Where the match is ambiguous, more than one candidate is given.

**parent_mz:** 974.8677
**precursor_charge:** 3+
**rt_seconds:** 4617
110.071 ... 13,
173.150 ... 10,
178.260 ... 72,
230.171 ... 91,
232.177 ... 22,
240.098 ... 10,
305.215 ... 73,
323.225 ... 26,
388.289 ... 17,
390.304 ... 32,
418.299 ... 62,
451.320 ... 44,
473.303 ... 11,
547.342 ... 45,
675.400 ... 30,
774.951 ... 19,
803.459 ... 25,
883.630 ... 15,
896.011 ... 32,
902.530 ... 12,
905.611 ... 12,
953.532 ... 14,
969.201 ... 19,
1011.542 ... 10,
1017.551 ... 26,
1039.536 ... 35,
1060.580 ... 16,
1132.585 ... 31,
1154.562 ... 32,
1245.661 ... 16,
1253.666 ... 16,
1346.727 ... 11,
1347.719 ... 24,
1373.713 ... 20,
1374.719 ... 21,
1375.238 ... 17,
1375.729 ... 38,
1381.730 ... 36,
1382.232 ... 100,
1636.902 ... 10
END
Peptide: [TMTpro]-LEQQVDDLEGSLEQEK[TMTpro]K[TMTpro] plus a sodium ion in place of a proton (+21.982 Da), site not determined
How sure: 90%
Ions assigned: 451.320 [y1 +K[TMTpro]], 883.630 [y2 +K[TMTpro]], 774.951 [y8++], 896.011 [y10++ +LE], 953.532 [y11++ +D], 1060.580 [y13++ +VD], 418.299 [b1 +[TMTpro]-L], 547.342 [b2 +E], 675.400 [b3 +Q], 803.459 [b4 +Q], 902.530 [b5 +V], 1017.551 [b6 +D], 1132.585 [b7 +D], 1245.661 [b8 +L], 1374.719 [b9 +E], 390.304 [a1], 969.201 [parent-NH3+++], 305.215 [cleaved tag]

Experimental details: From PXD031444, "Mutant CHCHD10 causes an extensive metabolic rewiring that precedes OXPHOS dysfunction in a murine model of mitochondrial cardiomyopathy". organism=Mus musculus. Sample conditions: material: heart. enzyme=trypsin. Precursors were fragmented using HCD; instrument: Orbitrap Fusion Lumos.